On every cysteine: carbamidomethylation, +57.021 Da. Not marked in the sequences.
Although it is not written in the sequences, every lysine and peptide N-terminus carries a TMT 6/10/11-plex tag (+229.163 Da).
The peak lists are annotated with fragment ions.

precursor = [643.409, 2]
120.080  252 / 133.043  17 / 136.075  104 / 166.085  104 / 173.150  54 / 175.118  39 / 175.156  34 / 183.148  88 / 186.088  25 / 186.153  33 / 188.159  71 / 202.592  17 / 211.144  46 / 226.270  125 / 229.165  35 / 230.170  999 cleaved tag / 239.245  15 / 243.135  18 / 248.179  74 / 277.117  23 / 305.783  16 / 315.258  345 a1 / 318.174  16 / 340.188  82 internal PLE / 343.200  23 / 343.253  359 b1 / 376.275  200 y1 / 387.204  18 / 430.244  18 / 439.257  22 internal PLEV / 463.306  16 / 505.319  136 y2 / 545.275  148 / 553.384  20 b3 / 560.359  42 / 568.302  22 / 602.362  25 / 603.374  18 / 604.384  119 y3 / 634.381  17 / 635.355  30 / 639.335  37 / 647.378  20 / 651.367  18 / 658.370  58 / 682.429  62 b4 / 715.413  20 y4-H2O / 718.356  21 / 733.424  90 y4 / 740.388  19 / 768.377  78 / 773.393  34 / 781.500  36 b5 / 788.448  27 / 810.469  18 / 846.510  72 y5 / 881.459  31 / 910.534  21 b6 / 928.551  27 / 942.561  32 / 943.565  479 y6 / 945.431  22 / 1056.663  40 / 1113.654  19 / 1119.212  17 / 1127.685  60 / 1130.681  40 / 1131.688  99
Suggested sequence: LPLEVEK [0.99]
Mods: only the fixed ones
Chemical formula: C54[13C]8H106N10[15N]2O16
Monoisotopic mass: 1284.8059 Da
Explained intensity: 57%
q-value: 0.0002
Observed mass: 1284.803 Da
Order not shown by the fragments: none

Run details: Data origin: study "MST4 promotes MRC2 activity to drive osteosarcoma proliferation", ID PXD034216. Organism: Homo sapiens. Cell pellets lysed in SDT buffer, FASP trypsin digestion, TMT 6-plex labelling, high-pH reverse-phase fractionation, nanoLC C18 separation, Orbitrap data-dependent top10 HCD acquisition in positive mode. Sample details: strain: SaOS-2; material: osteosarcoma cells; tmt mix: MST4 overexpression and empty vector control, three replicates each. The peptides come from proteins digested with trypsin. Instrument used: Orbitrap Fusion. Fragmentation used: HCD.